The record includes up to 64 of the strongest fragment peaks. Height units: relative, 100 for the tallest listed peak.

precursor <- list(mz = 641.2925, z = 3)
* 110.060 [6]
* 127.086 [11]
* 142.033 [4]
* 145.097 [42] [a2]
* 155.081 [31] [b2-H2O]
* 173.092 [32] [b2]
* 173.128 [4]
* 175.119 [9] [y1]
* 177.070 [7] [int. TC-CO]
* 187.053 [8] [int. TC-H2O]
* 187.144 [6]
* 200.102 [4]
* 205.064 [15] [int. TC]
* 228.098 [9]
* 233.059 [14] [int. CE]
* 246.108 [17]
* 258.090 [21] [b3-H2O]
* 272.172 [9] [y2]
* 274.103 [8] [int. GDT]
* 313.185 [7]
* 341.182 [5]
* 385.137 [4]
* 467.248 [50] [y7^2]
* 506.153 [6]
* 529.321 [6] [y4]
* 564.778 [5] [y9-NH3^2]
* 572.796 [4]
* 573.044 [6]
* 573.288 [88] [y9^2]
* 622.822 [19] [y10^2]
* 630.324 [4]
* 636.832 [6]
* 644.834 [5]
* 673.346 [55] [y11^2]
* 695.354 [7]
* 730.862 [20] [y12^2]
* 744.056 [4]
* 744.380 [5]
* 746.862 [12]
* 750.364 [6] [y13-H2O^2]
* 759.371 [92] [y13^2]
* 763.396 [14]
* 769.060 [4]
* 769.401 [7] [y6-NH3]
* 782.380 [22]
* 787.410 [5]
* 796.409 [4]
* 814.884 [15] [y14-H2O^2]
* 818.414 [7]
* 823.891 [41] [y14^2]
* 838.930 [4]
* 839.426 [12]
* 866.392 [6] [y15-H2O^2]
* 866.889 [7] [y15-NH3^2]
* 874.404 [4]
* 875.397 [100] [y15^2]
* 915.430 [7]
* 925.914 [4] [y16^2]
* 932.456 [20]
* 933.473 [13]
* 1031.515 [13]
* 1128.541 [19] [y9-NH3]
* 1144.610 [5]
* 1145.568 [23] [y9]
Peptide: ATCEGDTVPDFQETRPR
Reliability: almost certain
PTMs: none
Molecular formula: C79H124N24O30S
Theoretical neutral mass: 1920.8636 Da
Precursor error: -4.1 ppm
Intensity explained: 74%
Bond coverage: 12 of 16
Precursor neutral mass: 1920.856 Da
Stretches of unproven order: P9-D10, F11-E13, T14-R15

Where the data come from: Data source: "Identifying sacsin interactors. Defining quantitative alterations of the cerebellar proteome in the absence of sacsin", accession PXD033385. Organisms in this study: Homo sapiens and Mus musculus. Experimental condition: strain: C57BL/6; material: cerebellum; genotype: Sacs knockout; extract: whole tissue lysate (8 M urea); method: Orbitrap Exploris 480. Cleaved with trypsin. Fragmentation was carried out by HCD.